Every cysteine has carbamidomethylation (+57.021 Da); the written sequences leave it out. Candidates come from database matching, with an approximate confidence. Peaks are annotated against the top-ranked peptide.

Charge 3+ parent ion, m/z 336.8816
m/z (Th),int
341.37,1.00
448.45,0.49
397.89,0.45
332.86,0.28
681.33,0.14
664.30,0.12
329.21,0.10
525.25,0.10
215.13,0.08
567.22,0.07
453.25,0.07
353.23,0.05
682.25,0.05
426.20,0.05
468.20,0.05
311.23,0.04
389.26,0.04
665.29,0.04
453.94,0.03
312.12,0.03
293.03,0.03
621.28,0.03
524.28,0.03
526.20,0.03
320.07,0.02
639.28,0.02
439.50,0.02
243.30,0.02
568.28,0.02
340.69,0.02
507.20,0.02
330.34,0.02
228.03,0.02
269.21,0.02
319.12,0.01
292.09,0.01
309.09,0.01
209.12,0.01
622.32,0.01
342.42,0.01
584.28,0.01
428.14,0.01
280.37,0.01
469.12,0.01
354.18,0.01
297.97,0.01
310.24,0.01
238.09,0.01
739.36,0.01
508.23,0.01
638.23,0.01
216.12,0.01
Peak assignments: 329.21 -> y3 +PGR, 243.30 -> y4^2 +R, 681.33 -> y6 +PV, 341.37 -> y6^2, 397.89 -> y7^2 +I, 448.45 -> y8^2 +T, 524.28 -> b5, 664.30 -> y6-NH3, 665.29 -> y6-NH3 iso1, 682.25 -> y6 iso1
Candidate: LTIPVRPGR (prob. 0.99)
Monoisotopic mass: 1007.6240 Da
Precursor error: -1.0 ppm
Bonds covered: 5 of 8
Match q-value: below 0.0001
Protein: HPr kinase/phosphorylase (hprK, O34483)
Measured neutral mass: 1007.623 Da

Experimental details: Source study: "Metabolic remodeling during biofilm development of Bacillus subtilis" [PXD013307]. Organism of origin: Bacillus subtilis subsp. subtilis NCIB 3610 = ATCC 6051 = DSM 10. Enzyme used for proteolysis: trypsin. The data were collected using HCD fragmentation. MS2 resolution: low (0.5 m/z tolerance).